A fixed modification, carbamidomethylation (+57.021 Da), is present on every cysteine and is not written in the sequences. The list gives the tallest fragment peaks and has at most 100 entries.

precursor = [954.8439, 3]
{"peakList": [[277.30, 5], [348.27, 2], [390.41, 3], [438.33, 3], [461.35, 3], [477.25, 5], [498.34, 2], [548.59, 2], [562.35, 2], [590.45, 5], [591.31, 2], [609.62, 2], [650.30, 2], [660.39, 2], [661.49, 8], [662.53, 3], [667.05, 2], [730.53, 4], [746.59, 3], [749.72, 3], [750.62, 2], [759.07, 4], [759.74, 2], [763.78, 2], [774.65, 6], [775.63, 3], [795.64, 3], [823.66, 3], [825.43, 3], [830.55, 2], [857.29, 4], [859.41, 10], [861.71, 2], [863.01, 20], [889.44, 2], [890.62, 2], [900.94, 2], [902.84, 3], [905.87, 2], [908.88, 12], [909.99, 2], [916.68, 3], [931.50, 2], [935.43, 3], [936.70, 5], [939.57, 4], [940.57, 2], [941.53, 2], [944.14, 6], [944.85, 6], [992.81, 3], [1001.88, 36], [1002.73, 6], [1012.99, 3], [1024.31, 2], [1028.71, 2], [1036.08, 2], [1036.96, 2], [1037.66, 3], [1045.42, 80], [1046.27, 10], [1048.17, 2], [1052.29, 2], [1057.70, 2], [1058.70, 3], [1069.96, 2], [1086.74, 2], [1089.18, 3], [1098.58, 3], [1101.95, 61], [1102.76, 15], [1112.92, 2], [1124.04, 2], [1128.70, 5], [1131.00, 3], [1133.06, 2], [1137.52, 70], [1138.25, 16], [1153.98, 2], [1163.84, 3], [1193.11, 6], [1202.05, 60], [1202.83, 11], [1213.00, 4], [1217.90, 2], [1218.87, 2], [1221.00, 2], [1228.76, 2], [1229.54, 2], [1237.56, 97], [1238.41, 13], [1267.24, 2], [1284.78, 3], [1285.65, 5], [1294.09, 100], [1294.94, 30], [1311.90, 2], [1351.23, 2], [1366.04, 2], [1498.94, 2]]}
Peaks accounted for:
- y13^2, 759.07
- y15^2 +AE, 859.41
- y16^2 +V, 908.88
- y17^2 +A, 944.14
- y18^2 +D, 1001.88
- y19^2 +S, 1045.42
- y20^2 +L, 1101.95
- y21^2 +A, 1137.52
- y22^2 +E, 1202.05
- y24^3 +IA, 863.01
- b2 +YI, 277.30
- b3 +I, 390.41
- b4 +A, 461.35
- b5 +E, 590.45
- b6 +A, 661.49
- b23^2 or y23^2, 1237.56
- b24^2 or y24^2, 1294.09
- b5+i, 591.31
- b6+i, 662.53
Match: YIIAEALSDAVAEALDWDKASIKLEK
Conf.: confident, 99%
Alternatives: -
Calculated monoisotopic mass: 2861.5062 Da
Error: +1.3 ppm
Share of listed intensity explained: 66%
Organism: Staphylococcus aureus

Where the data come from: organism=Staphylococcus aureus subsp. aureus str. Newman. Experimental condition: strain: Newman; material: cells; medium: chemically defined medium without methionine; treatment: methionine addition after methionine deprivation; dose: 10 mM methionine; time: 60 min after methionine addition; method: Orbitrap Elite, label-free. Digest: trypsin. Fragmentation was carried out by CID. Fragments were measured at unit resolution, so match them within 0.5 m/z.